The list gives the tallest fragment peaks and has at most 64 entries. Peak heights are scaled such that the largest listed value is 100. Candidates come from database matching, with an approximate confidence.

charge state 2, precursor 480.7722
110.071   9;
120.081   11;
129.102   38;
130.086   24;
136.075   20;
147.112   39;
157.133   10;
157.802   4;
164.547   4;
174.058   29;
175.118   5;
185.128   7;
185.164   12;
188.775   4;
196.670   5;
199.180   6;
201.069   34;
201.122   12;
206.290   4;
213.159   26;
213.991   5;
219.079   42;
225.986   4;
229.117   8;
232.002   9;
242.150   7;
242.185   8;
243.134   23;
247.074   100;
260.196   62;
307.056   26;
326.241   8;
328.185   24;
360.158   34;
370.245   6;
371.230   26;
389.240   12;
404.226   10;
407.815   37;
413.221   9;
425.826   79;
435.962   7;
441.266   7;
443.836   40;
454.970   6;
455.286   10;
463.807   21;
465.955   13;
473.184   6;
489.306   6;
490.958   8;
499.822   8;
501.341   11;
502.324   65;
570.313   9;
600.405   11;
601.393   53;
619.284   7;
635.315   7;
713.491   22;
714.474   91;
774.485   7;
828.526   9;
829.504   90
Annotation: 147.11 = y1; 260.20 = y2; 389.24 = y3; 502.32 = y4; 601.39 = y5; 714.47 = y6; 829.50 = y7; 247.07 = b2; 360.16 = b3; 129.10 = y1-H2O; 130.09 = y1-NH3; 242.19 = y2-H2O; 371.23 = y3-H2O; 219.08 = a2; 185.16 = int(LV-CO); 201.12 = int(DL-CO); 213.16 = int(LV); 229.12 = int(DL); 243.13 = int(LE); 326.24 = int(LVL); 328.19 = int(DLV); 455.29 = int(LVLE)
Proposed sequence: MDLVLELK
Estimated probability: 70%
Not ruled out: MDLVLQ[Deamidated]LK (prob. 20%)
The fragments do not clearly separate these candidates.

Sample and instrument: Biological source: Homo sapiens. Peptides were generated by digestion with trypsin. Spectra were acquired by HCD fragmentation.